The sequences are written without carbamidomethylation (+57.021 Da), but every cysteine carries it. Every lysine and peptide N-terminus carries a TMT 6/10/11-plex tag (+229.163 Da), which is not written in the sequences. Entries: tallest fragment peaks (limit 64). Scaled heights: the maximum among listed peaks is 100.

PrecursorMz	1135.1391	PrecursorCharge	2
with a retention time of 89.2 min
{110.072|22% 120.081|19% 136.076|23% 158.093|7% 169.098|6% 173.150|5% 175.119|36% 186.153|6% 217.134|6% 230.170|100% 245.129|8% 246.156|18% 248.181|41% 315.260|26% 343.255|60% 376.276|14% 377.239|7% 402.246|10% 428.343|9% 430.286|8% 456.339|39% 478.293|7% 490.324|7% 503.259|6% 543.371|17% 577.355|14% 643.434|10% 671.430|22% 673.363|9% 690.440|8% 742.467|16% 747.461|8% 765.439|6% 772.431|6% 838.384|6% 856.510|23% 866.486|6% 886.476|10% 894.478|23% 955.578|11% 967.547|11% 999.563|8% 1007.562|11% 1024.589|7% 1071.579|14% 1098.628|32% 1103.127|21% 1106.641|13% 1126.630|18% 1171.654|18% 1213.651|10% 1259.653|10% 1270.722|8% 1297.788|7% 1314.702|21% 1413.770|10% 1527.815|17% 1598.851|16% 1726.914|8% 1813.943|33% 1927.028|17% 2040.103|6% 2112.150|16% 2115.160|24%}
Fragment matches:
- y1 +R, 175.12
- y2 +A, 246.16
- y4 +QE, 503.26
- y6 +AV, 673.36
- y7 +V, 772.43
- y8 +N, 886.48
- y9 +L, 999.56
- y10 +V, 1098.63
- y11 +D, 1213.65
- y12 +T, 1314.70
- y13 +V, 1413.77
- y14 +N, 1527.82
- y15 +A, 1598.85
- y16 +Q, 1726.91
- y17 +S, 1813.94
- y18 +I, 1927.03
- b1 +L, 343.26
- b2 +I, 456.34
- b3 +S, 543.37
- b4 +Q, 671.43
- b5 +A, 742.47
- b6 +N, 856.51
- b7 +V, 955.58
- b9 +TD, 1171.65
- b10 +V, 1270.72
- y1-NH3, 158.09
- a1, 315.26
- a2, 428.34
- a4, 643.43
- p-NH3++, 1126.63
- intact tag, 230.17
Top hit: LISQANVTDVLNVAVQEAR
Match probability: 99%
Formula: C95[13C]4H170N27[15N]O32
Calculated mass: 2268.2640 Da
Error: -0.2 ppm
Matched intensity: 61%
Bonds covered: 16 of 18
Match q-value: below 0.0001
Order not shown by the fragments: A14-V15, Q16-E17

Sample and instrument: The sample was sourced from Synechococcus elongatus PCC 7942 = FACHB-805. Sample details: strain: PCC 7942; method: TMT labelling, nanoLC-MS/MS Q Exactive HF-X, HCD DDA; mixed conditions: uninduced, 2 h induced, 4 h induced degron system (3 replicates each). The sample was digested using trypsin.